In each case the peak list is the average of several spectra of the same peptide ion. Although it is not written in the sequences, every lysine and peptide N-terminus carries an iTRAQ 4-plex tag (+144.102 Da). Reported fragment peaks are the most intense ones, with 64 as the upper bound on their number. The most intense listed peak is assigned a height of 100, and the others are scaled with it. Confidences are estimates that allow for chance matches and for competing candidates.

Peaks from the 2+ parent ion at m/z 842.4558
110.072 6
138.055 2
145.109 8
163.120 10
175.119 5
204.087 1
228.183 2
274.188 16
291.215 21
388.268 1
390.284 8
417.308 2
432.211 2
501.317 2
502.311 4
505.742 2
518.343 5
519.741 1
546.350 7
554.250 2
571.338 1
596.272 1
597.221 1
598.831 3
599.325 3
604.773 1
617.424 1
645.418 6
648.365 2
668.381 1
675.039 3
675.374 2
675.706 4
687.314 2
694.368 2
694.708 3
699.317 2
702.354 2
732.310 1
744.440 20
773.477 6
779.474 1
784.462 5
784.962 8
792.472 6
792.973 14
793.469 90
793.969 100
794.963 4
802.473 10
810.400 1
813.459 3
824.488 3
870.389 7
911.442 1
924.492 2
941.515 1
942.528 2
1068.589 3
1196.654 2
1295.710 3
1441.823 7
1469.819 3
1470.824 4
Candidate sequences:
1. KEVQS(ph)PEQVK [99%]
PTMs: phosphorylation on S5 | Formula: C62[13C]9H123N17[15N]3O24P | Monoisotopic mass: 1682.8970 Da | Matched intensity: 68% | Protein: Bcl-2-associated transcription factor 1 (Bclaf1, Q8K019) | Protein positions: 490-499 | Taxon: Mus musculus | Order taken from the database: P6-E7
Ions assigned:
tag ion	145.11
y1-NH3	274.19
y1	291.22
y2	390.28
b1	417.31
y3-NH3	501.32
y3	518.34
b2	546.35
b8-H3PO4++	598.83
b8-H3PO4++ isotope	599.33
a3	617.42
b3	645.42
b9-H3PO4++	648.37
y5	744.44
b4	773.48
parent-H3PO4++	793.47
parent-H3PO4++ isotope	793.97
y6-H3PO4	813.46
y6	911.44
y7-H3PO4	941.52
b7-H3PO4	1068.59
b8-H3PO4	1196.65

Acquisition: organism=Mus musculus. Fragmentation was carried out by HCD.